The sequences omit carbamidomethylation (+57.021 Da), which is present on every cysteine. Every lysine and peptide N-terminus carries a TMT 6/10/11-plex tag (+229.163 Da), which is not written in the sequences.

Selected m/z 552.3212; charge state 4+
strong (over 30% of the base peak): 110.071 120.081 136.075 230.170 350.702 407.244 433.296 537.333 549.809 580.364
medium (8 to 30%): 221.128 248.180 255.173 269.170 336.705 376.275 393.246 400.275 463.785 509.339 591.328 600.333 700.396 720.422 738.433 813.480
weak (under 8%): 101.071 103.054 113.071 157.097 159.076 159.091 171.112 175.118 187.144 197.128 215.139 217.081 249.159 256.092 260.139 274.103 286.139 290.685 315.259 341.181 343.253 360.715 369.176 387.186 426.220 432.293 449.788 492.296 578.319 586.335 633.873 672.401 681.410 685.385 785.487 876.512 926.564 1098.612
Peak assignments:
- 376.275: y1
- 433.296: y2
- 580.364: y3
- 290.685: y3^2
- 681.410: y4
- 738.433: y5
- 343.253: b1
- 400.275: b2
- 537.333: b3
- 269.170: b3^2
- 700.396: b4
- 350.702: b4^2
- 813.480: b5
- 407.244: b5^2
- 926.564: b6
- 463.785: b6^2
- 492.296: b7^2
- 1098.612: b8
- 549.809: b8^2
- 600.333: b9^2
- 685.385: b11^2
- 720.422: y5-18
- 360.715: y5-18^2
- 876.512: y7-18
- 591.328: b9-18^2
- 315.259: a1
- 509.339: a3
- 672.401: a4
- 785.487: a5
- 157.097: int GV
- 159.076: int GT
- 171.112: int LG
- 187.144: int TL-28
- 197.128: int TL-18
- 215.139: int TL
- 217.081: int DT
- 256.092: int GDT-18
- 274.103: int GDT
- 286.139: int LGD
- 387.186: int LGDT
- 110.071: H immonium
- 120.081: F immonium
- 136.075: Y immonium
- 230.170: tag ion
Best candidate: IGHYILGDTLGVGTFGK (0.99)
Modifications: only the fixed ones | Calculated monoisotopic mass: 2205.2563 Da | Error: -0.3 ppm | Backbone bonds with an ion: 15 of 16 | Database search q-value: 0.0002 | Species: Mus musculus | Residues the ladder does not order: L10-G11

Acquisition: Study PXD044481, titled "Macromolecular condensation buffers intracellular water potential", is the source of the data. The sample originates from Mus musculus. Protein cleavage by trypsin. Fragmentation: HCD; instrument: Q Exactive.